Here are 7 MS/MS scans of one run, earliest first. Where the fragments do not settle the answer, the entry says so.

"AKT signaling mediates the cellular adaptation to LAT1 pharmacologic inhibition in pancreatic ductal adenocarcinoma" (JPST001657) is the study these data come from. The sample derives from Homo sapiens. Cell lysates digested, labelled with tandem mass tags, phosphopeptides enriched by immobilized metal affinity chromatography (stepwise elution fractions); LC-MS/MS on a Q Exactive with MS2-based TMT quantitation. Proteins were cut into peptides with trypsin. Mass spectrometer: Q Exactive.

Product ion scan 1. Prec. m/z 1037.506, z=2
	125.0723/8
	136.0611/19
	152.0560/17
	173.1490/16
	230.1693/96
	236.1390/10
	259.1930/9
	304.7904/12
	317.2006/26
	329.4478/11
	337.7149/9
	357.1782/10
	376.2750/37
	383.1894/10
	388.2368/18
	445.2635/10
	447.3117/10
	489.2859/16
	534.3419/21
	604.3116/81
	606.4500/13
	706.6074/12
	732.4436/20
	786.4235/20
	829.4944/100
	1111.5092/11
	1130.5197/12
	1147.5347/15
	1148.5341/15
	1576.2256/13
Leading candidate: [TMT6plex]-SATDGNTSTT[Phospho]PPTSAK[TMT6plex] - tentative; alternatively [TMT6plex]-SATDGNT[Phospho]STTPPTSAK[TMT6plex] - doubtful; alternatively [TMT6plex]-SATDGNTS[Phospho]TTPPTSAK[TMT6plex] - doubtful; alternatively [TMT6plex]-SATDGNTST[Phospho]TPPTSAK[TMT6plex] - doubtful
These differ only in where the modification sits.
Source protein: Cullin-4B (CUL4B, Q13620)
Location: 40-55
Peaks accounted for, taking the likeliest candidate: 230.17 = cleaved tag; 317.20 = b1+; 357.18 = PTSA internal; 376.28 = y1+; 383.19 = PPTS internal; 388.24 = b2+; 447.31 = y2+; 489.29 = b3+; 534.34 = y3+; 604.31 = b4+; 732.44 = y5+; 829.49 = y6+; 1147.53 = b10-H3PO4+; 1148.53 = b10-H3PO4+ isotope

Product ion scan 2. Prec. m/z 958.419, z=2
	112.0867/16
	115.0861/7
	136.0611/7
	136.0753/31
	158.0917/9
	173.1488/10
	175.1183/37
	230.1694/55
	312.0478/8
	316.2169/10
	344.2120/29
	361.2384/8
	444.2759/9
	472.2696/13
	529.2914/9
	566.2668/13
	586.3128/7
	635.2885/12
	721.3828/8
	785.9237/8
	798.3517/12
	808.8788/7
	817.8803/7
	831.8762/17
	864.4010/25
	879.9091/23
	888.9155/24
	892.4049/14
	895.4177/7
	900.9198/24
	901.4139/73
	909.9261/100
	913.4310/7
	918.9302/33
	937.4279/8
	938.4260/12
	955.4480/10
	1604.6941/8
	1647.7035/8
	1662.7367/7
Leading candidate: [TMT6plex]-NQGGYDRYS[Phospho]GGNYR - confident
Theoretical neutral mass: 1914.8213 Da
Source protein: RNA-binding protein 3 (RBM3, P98179)
Location: 139-152
Residues whose order the peaks leave open: Y5-D6, R7-S9, G10-Y13
Peaks accounted for: 112.09 = imm(R-NH3); 136.08 = imm(Y); 158.09 = y1-NH3+; 175.12 = y1+; 230.17 = cleaved tag; 316.22 = a1+; 344.21 = b1+; 444.28 = a2+; 472.27 = b2+; 529.29 = b3+; 566.27 = y5+; 586.31 = b4+; 635.29 = y6-H3PO4+; 798.35 = y7-H3PO4+; 864.40 = b6+

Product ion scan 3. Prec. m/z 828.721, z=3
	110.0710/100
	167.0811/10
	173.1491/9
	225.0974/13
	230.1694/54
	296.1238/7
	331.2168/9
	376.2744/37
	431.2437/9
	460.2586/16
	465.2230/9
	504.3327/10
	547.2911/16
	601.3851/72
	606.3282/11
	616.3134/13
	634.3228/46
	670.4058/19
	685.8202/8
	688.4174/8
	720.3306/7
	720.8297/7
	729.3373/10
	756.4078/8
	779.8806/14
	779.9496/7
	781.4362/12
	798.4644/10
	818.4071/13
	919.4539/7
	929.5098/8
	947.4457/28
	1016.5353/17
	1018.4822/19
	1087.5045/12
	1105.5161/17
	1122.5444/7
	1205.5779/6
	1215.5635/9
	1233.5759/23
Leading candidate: [TMT6plex]-TESSPSEASQHSMQS[Phospho]PQK[TMT6plex] - fairly confident
Theoretical neutral mass: 2483.1405 Da
Source protein: Sex comb on midleg-like protein 2 (SCML2, Q9UQR0)
Location: 253-270
Residues whose order the peaks leave open: P5-S6, M13-S15
Peaks accounted for: 110.07 = imm(H); 225.10 = HS internal; 230.17 = cleaved tag; 331.22 = b1+; 376.27 = y1+; 460.26 = b2+; 504.33 = y2+; 547.29 = b3+; 601.39 = y3+; 606.33 = a4+; 616.31 = b4-H2O+; 634.32 = b4+; 670.41 = y4-H3PO4+; 685.82 = b11++; 720.33 = b12-H2O++; 720.83 = b12-NH3++; 729.34 = b12++; 798.46 = y5-H3PO4+; 818.41 = b6+; 919.45 = a7+; 929.51 = y6-H3PO4+; 947.45 = b7+; 1016.54 = y7-H3PO4+; 1018.48 = b8+; 1087.50 = b9-H2O+; 1105.52 = b9+; 1205.58 = a10+; 1215.56 = b10-H2O+; 1233.58 = b10+

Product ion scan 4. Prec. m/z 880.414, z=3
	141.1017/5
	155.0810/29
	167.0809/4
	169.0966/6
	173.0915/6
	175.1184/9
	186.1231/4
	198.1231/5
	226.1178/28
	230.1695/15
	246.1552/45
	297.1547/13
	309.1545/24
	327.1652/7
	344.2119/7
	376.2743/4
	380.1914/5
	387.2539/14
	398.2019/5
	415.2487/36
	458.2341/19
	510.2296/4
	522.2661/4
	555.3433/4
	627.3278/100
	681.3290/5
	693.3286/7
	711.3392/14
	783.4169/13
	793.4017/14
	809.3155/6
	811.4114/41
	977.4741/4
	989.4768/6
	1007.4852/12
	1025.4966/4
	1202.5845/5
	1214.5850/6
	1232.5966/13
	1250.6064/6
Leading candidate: [TMT6plex]-GGAPDPSPGATATPGAPAQPSS[Phospho]PDAR - leaning; alternatively [TMT6plex]-GGAPDPSPGATATPGAPAQPS[Phospho]SPDAR - doubtful
These differ only in where the modification sits.
Source protein: Zinc finger and BTB domain-containing protein 7A (ZBTB7A, O95365)
Location: 505-530
Peaks accounted for, taking the likeliest candidate: 141.10 = AP-CO internal; 155.08 = PG internal; 169.10 = AP internal; 173.09 = AT internal; 175.12 = y1+; 198.12 = QP-CO internal; 226.12 = QP internal; 230.17 = cleaved tag; 246.16 = y2+; 297.15 = PAQ internal; 327.17 = PGAT internal; 344.21 = b2+; 387.25 = a3+; 398.20 = PGATA internal; 415.25 = b3+; 458.23 = y4+; 522.27 = PGAPAQ internal; 627.33 = b5+; 711.34 = y7-H3PO4+; 783.42 = a7+; 793.40 = b7-H2O+; 809.32 = y7+; 811.41 = b7+; 1007.49 = y10-H3PO4+; 1232.60 = y13-H3PO4+

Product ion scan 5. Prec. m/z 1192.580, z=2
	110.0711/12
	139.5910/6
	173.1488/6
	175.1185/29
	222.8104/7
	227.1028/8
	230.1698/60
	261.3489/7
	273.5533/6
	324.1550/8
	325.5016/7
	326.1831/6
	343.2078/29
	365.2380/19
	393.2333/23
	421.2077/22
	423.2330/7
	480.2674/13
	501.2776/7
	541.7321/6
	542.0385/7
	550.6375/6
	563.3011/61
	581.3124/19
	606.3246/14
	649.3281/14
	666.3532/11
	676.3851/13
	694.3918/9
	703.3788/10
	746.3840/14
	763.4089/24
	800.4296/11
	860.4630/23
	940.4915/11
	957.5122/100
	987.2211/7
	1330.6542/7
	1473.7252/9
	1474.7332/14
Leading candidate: [TMT6plex]-YSTLHT[Phospho]QSAEPPPPPEPAR - tentative; alternatively [TMT6plex]-YSTLHTQS[Phospho]AEPPPPPEPAR - doubtful; alternatively [TMT6plex]-YST[Phospho]LHTQSAEPPPPPEPAR - doubtful
These differ only in where the modification sits.
Source protein: CD99 antigen-like protein 2 (CD99L2, Q8TCZ2)
Location: 243-261
Peaks accounted for, taking the likeliest candidate: 110.07 = imm(H); 175.12 = y1+; 227.10 = EP internal; 230.17 = cleaved tag; 324.16 = EPP internal; 326.18 = y3-NH3+; 343.21 = y3+; 365.24 = a1+; 393.23 = b1+; 421.21 = EPPP internal; 480.27 = b2+; 563.30 = b3-H2O+; 581.31 = b3+; 649.33 = y6-NH3+; 666.35 = y6+; 676.39 = b4-H2O+; 694.39 = b4+; 746.38 = y7-NH3+; 763.41 = y7+; 860.46 = y8+; 940.49 = y9-NH3+; 957.51 = y9+

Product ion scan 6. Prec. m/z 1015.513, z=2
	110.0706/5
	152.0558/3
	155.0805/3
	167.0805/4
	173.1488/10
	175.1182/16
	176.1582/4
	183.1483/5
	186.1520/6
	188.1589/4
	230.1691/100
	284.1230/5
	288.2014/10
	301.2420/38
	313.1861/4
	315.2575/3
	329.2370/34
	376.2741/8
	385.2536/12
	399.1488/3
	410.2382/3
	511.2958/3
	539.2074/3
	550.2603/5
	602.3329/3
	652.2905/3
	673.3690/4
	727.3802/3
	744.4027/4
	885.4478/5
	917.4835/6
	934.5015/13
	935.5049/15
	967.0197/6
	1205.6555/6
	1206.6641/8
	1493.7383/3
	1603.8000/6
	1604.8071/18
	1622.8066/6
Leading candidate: [TMT6plex]-VPGEDGTLPPTQGS[Phospho]PLR - fairly confident
Theoretical neutral mass: 2029.0084 Da
Source protein: Little elongation complex subunit 1 (ICE1, Q9Y2F5)
Location: 242-258
Residues whose order the peaks leave open: P2-D5, G6-T7, L8-S14
Peaks accounted for: 175.12 = y1+; 230.17 = cleaved tag; 284.12 = PGE internal; 288.20 = y2+; 301.24 = a1+; 329.24 = b1+; 385.25 = y3+; 399.15 = PGED internal; 511.30 = y5-H3PO4+; 727.38 = b5+; 885.45 = b7+; 934.50 = y9-H3PO4+; 935.50 = y9-H3PO4+ isotope; 1205.66 = y12-H3PO4+; 1206.66 = y12-H3PO4+ isotope; 1603.80 = y16-H3PO4+

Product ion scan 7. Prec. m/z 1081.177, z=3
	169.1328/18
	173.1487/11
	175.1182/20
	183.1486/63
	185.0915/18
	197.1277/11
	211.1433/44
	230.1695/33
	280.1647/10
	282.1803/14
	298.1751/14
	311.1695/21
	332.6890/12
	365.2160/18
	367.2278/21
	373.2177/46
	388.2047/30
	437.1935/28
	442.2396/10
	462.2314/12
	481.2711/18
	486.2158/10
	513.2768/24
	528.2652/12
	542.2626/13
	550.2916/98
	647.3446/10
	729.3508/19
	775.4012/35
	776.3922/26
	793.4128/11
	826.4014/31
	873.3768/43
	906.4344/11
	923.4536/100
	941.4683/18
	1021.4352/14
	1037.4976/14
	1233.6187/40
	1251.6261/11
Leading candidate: [TMT6plex]-HGGS[Phospho]PQPLATTPLSQEPVNPPSEAS[Phospho]PTR - confident
Theoretical neutral mass: 3240.5056 Da
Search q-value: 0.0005
Source protein: Serine/arginine repetitive matrix protein 2 (SRRM2, Q9UQ35)
Location: 374-401
Residues whose order the peaks leave open: S4-Q6, P7-L8, A9-N19, P20-S22, E23-S25, P26-T27
Peaks accounted for: 169.13 = PV-CO internal; 175.12 = y1+; 183.15 = PL-CO internal; 185.09 = PS internal; 197.13 = PV internal; 211.14 = PL internal; 230.17 = cleaved tag; 280.16 = PLS-H2O internal; 282.18 = PLA internal; 298.18 = PLS internal; 311.17 = PVN internal; 367.23 = b1+; 373.22 = y3+; 388.20 = b6-H3PO4++; 437.19 = b6++; 442.24 = y4-H3PO4+; 462.23 = y9-H3PO4++; 481.27 = b3+; 513.28 = y5-H3PO4+; 542.26 = b8++; 550.29 = b4-H3PO4+; 647.34 = b5-H3PO4+; 729.35 = y7-H3PO4+; 775.40 = b6-H3PO4+; 826.40 = y8-H3PO4+; 873.38 = b6+; 923.45 = y9-H3PO4+; 1021.44 = y9+; 1037.50 = y10-H3PO4+; 1233.62 = y12-H3PO4+; 1251.63 = b22++